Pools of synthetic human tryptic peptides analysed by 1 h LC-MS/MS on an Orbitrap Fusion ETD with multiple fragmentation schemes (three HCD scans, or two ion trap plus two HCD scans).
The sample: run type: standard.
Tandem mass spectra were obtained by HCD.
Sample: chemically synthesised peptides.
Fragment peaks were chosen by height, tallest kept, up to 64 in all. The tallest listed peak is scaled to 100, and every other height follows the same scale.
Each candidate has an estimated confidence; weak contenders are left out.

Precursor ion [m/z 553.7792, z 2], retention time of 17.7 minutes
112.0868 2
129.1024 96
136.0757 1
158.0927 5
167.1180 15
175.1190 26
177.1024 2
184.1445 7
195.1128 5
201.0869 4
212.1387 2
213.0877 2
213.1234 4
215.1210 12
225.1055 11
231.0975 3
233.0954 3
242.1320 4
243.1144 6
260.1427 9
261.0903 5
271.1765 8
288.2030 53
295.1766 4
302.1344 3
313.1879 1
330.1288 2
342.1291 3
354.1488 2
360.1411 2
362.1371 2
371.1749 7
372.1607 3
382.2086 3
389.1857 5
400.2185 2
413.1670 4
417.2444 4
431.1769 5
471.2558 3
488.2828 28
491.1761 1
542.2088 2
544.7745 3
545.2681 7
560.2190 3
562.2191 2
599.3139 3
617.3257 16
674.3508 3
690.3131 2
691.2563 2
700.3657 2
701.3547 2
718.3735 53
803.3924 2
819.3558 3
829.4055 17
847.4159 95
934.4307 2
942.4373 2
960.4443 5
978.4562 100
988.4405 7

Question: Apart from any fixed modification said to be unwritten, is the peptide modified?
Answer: None.

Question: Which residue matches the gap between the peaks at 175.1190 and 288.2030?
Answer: It works out to 113.0840, which fits leucine or isoleucine (L/I) (residue mass 113.0841).

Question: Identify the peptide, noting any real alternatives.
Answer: KMETEAELR
Certainty: 99%

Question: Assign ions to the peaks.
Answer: 978.4562 -> y8, 847.4159 -> y7, 718.3735 -> y6, 288.2030 -> y2, 488.2828 -> y4, 175.1190 -> y1, 829.4055 -> y7-H2O, 617.3257 -> y5, 260.1427 -> b2, 271.1765 -> y2-NH3, 545.2681 -> prec-NH3++, 371.1749 -> b3-H2O, 243.1144 -> b2-NH3, 261.0903 -> int. ME, 960.4443 -> y8-H2O, 158.0927 -> y1-NH3, 431.1769 -> int. ETEA, 389.1857 -> b3, 201.0869 -> int. EA, 417.2444 -> y3, 242.1320 -> b2-H2O, 342.1291 -> int. ETE-H2O, 544.7745 -> prec-H2O++, 231.0975 -> int. ET, 233.0954 -> int. ME-CO, 302.1344 -> int. TEA, 471.2558 -> y4-NH3, 819.3558 -> b7, 599.3139 -> y5-H2O, 372.1607 -> b3-NH3, 213.0877 -> int. ET-H2O, 700.3657 -> y6-H2O, 330.1288 -> int. EAE, 362.1371 -> int. MET, 400.2185 -> y3-NH3, 360.1411 -> int. ETE, 112.0868 -> immonium R-NH3, 690.3131 -> b6

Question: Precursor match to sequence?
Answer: Calc. m/z 553.7792, error +0.1 ppm.

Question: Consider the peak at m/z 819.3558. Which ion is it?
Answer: Ion: b7. m/z: 819.3558. Corresponds to the first 7 residues (KMETEAE), charge 1+.

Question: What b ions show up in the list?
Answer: b2, b3, b6 and b7.

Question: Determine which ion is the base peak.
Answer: m/z 978.4562: y8, the last 8 residues (METEAELR), charge 1+.